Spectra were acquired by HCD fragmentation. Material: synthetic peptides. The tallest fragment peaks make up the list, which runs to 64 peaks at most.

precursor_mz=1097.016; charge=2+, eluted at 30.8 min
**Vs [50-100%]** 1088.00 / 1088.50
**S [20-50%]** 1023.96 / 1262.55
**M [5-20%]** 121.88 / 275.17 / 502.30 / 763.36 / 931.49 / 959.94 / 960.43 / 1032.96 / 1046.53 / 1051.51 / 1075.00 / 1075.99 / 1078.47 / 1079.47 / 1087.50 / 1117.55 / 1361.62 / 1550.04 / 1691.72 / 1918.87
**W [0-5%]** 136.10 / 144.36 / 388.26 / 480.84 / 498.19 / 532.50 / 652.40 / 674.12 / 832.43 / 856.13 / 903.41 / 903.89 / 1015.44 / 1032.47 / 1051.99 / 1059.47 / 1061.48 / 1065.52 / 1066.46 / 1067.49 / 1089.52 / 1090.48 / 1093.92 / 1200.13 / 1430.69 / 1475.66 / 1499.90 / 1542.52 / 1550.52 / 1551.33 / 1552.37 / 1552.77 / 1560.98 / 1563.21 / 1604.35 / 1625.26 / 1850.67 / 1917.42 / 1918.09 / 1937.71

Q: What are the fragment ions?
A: y2 = 275.17, y4 = 502.30, y7 = 832.43, y8 = 931.49, y9 = 1046.53, y10 = 1117.55, y13 = 1430.69, b6 = 763.36, b11 = 1262.55, b12 = 1361.62, b13 = 1475.66, b15 = 1691.72, b16²⁺ = 903.41, b17 = 1918.87, b17²⁺ = 959.94, b18²⁺ = 1023.96, b9-NH3 = 1059.47, b18-NH3²⁺ = 1015.44, precursor-H2O²⁺ = 1088.00, precursor-NH3²⁺ = 1088.50

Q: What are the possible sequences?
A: RELFGC(cam)PSEADVNSENLQK (prob. 0.99)

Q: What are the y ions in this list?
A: y2, y4, y7, y8, y9, y10 and y13.

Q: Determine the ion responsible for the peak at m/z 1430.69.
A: m/z 1430.69 is assigned as y13, that is, the last 13 residues (PSEADVNSENLQK), charge 1+.

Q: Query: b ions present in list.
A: b6, b11, b12, b13, b15, b16, b17 and b18.